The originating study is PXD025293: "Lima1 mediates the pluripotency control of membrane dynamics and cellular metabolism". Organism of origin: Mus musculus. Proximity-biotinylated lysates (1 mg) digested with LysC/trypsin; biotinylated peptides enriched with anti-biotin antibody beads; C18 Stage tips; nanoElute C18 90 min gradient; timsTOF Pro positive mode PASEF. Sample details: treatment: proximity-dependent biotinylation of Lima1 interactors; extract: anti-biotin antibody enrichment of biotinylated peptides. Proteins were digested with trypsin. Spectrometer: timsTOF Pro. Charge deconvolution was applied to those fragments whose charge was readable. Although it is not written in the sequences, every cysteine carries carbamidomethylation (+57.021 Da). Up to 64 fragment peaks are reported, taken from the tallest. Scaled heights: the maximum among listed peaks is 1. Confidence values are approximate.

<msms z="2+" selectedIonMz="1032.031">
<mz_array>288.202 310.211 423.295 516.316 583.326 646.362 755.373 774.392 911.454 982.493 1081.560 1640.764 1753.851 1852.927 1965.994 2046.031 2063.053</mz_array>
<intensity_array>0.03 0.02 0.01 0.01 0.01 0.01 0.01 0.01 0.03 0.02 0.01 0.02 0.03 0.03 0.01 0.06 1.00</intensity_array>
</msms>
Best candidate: PLVLCGDLNVAHEEIDLR [high, 99%]
PTMs: only the fixed ones
Monoisotopic mass: 2062.0517 Da
Explained intensity: 95%
Protein: DNA repair nuclease/redox regulator APEX1 (Apex1, P28352)
Neutral mass: 2062.047 Da
Order not shown by the fragments: G6-D7, L8-N9, I15-D16, L17-R18
Peak annotations: 288.202: y2, 310.211: b3, 423.295: b4, 516.316: y4, 583.326: b5, 755.373: b7, 774.392: y6, 911.454: y7, 982.493: b9, 1081.560: b10, 1640.764: y14, 1753.851: y15, 1852.927: y16, 1965.994: y17, 2063.053: precursor